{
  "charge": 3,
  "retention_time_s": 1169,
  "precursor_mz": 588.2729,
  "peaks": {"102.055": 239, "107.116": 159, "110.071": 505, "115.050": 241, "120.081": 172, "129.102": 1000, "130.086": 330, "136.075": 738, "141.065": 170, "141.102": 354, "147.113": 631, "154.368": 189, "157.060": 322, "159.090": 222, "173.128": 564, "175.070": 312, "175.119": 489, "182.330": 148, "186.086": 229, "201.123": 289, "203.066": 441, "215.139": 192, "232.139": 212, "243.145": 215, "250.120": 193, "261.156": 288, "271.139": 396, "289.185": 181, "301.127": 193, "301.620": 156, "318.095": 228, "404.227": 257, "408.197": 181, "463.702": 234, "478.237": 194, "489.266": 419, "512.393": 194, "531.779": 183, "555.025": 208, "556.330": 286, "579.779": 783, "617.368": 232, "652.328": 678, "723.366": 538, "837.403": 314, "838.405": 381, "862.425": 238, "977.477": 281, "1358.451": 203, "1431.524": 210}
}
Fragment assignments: 147.113 -> y(1) +K; 289.185 -> y(3) +AA; 489.266 -> y(5) +AE; 652.328 -> y(6) +Y; 723.366 -> y(7) +A; 837.403 -> y(8) +N; 203.066 -> b(2) +SD; 463.702 -> b(8)++; 129.102 -> y(1)-H2O; 130.086 -> y(1)-NH3; 201.123 -> y(2)-NH3; 175.070 -> a(2); 102.055 -> imm. E; 110.071 -> imm. H; 136.075 -> imm. Y
Hits:
1) SDSK[GG]HDAANAYAEAAK (90%)
Elemental formula: C72H111N23O29; Calculated monoisotopic mass: 1761.7918 Da; Matched intensity: 43%; Bonds covered: 7 of 15; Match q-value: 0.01; Order taken from the database: S1-D2, S3-A8, A12-E13

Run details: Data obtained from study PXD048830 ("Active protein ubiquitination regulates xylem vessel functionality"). Sample origin: Arabidopsis thaliana. Proteolysis: trypsin. The instrument in this experiment was Q Exactive Plus; ions were fragmented by HCD.